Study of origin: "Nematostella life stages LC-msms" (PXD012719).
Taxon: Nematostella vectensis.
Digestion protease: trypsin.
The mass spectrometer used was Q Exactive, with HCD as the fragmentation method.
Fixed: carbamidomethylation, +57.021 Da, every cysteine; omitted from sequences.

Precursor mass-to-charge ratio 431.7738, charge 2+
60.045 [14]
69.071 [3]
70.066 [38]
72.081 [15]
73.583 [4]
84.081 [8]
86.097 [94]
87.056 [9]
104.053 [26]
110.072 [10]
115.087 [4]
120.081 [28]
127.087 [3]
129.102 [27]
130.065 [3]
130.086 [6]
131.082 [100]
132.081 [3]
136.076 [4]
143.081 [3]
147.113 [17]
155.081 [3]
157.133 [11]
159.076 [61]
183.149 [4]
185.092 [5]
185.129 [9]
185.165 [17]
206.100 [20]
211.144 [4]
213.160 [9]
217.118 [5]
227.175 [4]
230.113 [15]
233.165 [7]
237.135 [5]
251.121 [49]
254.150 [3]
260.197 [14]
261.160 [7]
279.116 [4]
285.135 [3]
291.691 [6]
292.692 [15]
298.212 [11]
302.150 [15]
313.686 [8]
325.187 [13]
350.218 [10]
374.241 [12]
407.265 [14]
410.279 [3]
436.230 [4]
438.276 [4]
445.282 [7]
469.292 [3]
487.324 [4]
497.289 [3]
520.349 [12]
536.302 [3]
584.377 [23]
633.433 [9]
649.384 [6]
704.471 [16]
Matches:
  SAALIFLK [99%]
Modified residues: none
Monoisotopic mass: 861.5324 Da
Bond coverage: 6 of 7
Taxon: Nematostella vectensis
Residues the ladder does not order: S1-A2
Assigned peaks:
131.082: a2
86.097: L/I immonium
159.076: b2
120.081: F immonium
129.102: y1-H2O
147.113: y1
704.471: y6
230.113: b3
407.265: y3
60.045: a1
260.197: y2
325.187: b4-H2O
374.241: internal-LIF
520.349: y4
298.212: internal-ALI
157.133: internal-AL-CO
185.129: internal-AL
633.433: y5
84.081: K-NH3 immonium
261.160: internal-IF
445.282: internal-ALIF
233.165: internal-IF-CO
130.086: y1-NH3
227.175: internal-LI
487.324: internal-LIFL
438.276: b5-H2O
115.087: internal-AA-CO
143.081: internal-AA